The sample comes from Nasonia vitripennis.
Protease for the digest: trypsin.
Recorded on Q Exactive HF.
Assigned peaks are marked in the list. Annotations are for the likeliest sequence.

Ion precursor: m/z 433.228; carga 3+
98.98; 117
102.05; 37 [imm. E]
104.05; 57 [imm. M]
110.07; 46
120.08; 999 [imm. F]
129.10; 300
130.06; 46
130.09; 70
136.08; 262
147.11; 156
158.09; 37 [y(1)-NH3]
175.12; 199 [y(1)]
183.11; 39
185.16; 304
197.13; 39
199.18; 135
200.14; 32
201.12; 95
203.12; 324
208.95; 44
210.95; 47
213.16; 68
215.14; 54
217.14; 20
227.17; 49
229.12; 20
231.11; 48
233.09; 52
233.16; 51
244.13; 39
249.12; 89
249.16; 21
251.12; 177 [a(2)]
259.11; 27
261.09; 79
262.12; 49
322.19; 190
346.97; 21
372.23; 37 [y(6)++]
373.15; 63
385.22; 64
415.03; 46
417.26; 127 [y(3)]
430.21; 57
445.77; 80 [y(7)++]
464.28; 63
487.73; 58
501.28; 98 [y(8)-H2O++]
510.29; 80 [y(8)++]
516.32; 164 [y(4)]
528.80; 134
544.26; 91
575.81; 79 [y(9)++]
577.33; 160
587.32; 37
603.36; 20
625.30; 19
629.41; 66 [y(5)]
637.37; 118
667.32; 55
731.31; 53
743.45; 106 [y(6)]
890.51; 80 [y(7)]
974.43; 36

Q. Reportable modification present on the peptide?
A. Negative.

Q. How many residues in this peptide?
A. Number of residues: 10.

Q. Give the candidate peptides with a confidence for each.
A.
  FMEFNLVNKR - 99%

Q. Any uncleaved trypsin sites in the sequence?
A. Cleavage did not occur after K9; the total is 1.

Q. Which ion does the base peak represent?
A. m/z 120.08 is assigned as imm. F, that is, the immonium ion of phenylalanine.

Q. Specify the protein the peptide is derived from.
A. Prefoldin subunit 3 (100117571, A0A7M7LIS5), residues 61 to 70.

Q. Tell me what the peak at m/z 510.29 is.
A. At m/z 510.29 the ion is y(8)++, which denotes the last 8 residues (EFNLVNKR), charge 2+.